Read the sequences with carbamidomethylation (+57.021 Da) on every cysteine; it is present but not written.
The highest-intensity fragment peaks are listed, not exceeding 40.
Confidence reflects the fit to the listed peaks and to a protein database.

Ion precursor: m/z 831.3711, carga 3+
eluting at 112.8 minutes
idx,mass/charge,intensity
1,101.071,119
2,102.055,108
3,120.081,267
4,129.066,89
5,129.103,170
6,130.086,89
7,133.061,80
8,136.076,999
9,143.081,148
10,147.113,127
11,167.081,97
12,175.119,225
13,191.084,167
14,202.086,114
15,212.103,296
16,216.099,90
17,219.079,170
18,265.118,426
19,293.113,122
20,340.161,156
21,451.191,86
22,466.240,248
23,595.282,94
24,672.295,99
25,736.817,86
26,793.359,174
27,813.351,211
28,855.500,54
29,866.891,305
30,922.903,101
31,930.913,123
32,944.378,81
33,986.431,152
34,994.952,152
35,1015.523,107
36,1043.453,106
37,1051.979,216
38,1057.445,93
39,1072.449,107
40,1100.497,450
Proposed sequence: YEPNQQFLERDQMSMEGFSR
Confidence: 99%
Elemental formula: C106H158N30O36S2
Theoretical neutral mass: 2491.0896 Da
Mass error: +0.7 ppm
Explained intensity: 79%
Precursor neutral mass: 2491.091 Da
Identified fragments: {"immonium Y": 136.076, "y18++": 1100.497, "a2+": 265.118, "y14++": 866.891, "internal-PN": 212.103, "immonium F": 120.081, "y4+": 466.240, "y1+": 175.119, "y17++": 1051.979, "y7+": 813.351, "y13++": 793.359, "internal-MS": 219.079, "internal-MS-CO": 191.084, "internal-PNQ": 340.161, "y16-NH3++": 986.431, "y16++": 994.952, "y15++": 930.913, "b2+": 293.113, "immonium Q": 101.071, "immonium E": 102.055, "y9+": 1072.449, "y17-NH3++": 1043.453, "y11++": 672.295, "y5+": 595.282, "y12++": 736.817}

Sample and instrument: This one is from Homo sapiens. Experimental condition: material: primary fibroblasts; treatment: untreated control; extract: nuclear protein fraction; method: LC-MS/MS Q Exactive, data-dependent, label-free. For digestion, trypsin was used. Fragmentation was carried out by HCD.